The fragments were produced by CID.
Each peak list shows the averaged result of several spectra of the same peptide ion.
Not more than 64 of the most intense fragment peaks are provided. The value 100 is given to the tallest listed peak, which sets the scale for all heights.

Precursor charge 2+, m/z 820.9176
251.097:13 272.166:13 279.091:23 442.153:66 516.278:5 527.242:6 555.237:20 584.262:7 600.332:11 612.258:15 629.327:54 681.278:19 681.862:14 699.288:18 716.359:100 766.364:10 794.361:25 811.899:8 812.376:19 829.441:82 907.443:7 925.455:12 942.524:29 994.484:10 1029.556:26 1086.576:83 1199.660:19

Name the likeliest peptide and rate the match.
* DYYIGSLLSGGGSVPR: very high

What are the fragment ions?
| m/z | ion |
|---|---|
| 251.097 | a2 |
| 272.166 | y2 |
| 279.091 | b2 |
| 442.153 | b3 |
| 527.242 | a4 |
| 555.237 | b4 |
| 584.262 | a5 |
| 600.332 | y13^2+ |
| 612.258 | b5 |
| 629.327 | y7 |
| 681.278 | b6-18 |
| 681.862 | y14^2+ |
| 699.288 | b6 |
| 716.359 | y8 |
| 794.361 | b7-18 |
| 811.899 | precursor-18^2+ |
| 812.376 | b7 |
| 829.441 | y9 |
| 907.443 | b8-18 |
| 925.455 | b8 |
| 942.524 | y10 |
| 994.484 | b9-18 |
| 1029.556 | y11 |
| 1086.576 | y12 |
| 1199.660 | y13 |

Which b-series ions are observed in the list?
b2, b3, b4, b5, b6, b7 and b8.

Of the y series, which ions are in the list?
y2, y7, y8, y9, y10, y11, y12, y13 and y14.

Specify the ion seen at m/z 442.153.
What appears at m/z 442.153 is b3, namely the first 3 residues (DYY), charge 1+.